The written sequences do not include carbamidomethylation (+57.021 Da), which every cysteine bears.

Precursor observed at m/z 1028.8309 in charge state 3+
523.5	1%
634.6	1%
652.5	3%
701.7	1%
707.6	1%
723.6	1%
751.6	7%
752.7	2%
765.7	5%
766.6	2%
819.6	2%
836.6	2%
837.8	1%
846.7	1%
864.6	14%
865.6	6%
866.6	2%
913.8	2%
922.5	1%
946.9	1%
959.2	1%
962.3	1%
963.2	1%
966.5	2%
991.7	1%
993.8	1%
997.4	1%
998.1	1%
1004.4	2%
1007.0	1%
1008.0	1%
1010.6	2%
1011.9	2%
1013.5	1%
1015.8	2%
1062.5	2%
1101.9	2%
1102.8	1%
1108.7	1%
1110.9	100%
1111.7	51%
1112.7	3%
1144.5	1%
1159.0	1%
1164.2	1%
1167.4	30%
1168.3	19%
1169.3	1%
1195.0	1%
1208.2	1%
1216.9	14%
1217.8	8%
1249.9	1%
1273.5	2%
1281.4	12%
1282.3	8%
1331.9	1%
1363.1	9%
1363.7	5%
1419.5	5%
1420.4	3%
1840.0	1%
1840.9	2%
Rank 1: VFLYEVLPEAPFFLECN(deam)SFTSPDPHK
ID confidence: 80%
Labelled peaks: 652.5 (b5+), 751.6 (b6+), 752.7 (b6+ isotope), 836.6 (a7+), 864.6 (b7+), 865.6 (b7+ isotope), 1062.5 (y18++), 1110.9 (y19++), 1167.4 (y20++), 1216.9 (y21++), 1281.4 (y22++), 1363.1 (y23++), 1419.5 (y12+), 1420.4 (y12+ isotope)

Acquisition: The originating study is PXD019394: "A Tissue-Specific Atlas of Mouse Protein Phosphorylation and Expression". Sample source (organism): Mus musculus. Conditions of this sample: run type: fraction series; material: brain; extract: whole proteome, in-gel tryptic digest; fraction: 5. The sample was digested using trypsin. Instrument: LTQ Orbitrap (fragmentation by CID). The fragment scans are low resolution (about ±0.5 m/z).